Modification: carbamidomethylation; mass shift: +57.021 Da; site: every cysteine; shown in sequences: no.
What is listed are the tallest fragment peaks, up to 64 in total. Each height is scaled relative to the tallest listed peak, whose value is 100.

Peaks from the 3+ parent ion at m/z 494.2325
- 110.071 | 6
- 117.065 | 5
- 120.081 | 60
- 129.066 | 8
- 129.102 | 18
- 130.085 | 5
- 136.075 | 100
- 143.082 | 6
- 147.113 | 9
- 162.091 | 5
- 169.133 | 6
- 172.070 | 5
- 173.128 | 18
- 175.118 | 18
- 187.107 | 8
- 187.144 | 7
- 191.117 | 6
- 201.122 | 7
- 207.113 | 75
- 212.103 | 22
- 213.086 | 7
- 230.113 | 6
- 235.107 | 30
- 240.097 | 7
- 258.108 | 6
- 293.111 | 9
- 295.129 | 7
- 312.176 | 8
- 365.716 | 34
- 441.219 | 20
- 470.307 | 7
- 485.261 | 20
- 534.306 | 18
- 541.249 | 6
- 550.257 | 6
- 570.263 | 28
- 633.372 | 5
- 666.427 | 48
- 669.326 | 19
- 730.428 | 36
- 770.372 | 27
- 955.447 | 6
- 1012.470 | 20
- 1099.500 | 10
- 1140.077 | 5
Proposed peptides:
1) YAFSGGGATVEEHR - 99%
Modified residues: none
Molecular formula: C64H93N19O22
Error: +1.0 ppm
Bonds covered: 10 of 13
Protein match: Tryptophan--tRNA ligase, cytoplasmic (CHLRE_12g522350v5, A8J5U1)
Residues: 309-322
Observed mass: 1479.676 Da
Annotation:
- 110.071 | 6 H immonium
- 117.065 | 5 n/a
- 120.081 | 60 F immonium
- 129.066 | 8 internal-GA
- 129.102 | 18 n/a
- 130.085 | 5 n/a
- 136.075 | 100 Y immonium
- 143.082 | 6 n/a
- 147.113 | 9 n/a
- 162.091 | 5 n/a
- 169.133 | 6 n/a
- 172.070 | 5 internal-GGG
- 173.128 | 18 internal-TV-CO
- 175.118 | 18 y1
- 187.107 | 8 n/a
- 187.144 | 7 n/a
- 191.117 | 6 n/a
- 201.122 | 7 internal-TV
- 207.113 | 75 a2
- 212.103 | 22 internal-GAT-H2O
- 213.086 | 7 n/a
- 230.113 | 6 internal-GAT
- 235.107 | 30 b2
- 240.097 | 7 n/a
- 258.108 | 6 n/a
- 293.111 | 9 n/a
- 295.129 | 7 n/a
- 312.176 | 8 y2
- 365.716 | 34 n/a
- 441.219 | 20 y3
- 470.307 | 7 n/a
- 485.261 | 20 n/a
- 534.306 | 18 n/a
- 541.249 | 6 y11-H2O++
- 550.257 | 6 y11++
- 570.263 | 28 y4
- 633.372 | 5 n/a
- 666.427 | 48 n/a
- 669.326 | 19 y5
- 730.428 | 36 n/a
- 770.372 | 27 y6
- 955.447 | 6 y9
- 1012.470 | 20 y10
- 1099.500 | 10 y11
- 1140.077 | 5 n/a

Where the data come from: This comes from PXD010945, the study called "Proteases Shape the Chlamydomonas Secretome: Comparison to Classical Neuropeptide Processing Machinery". Taxonomy: Chlamydomonas reinhardtii. Digestion enzyme: trypsin. Instrument: Orbitrap Fusion.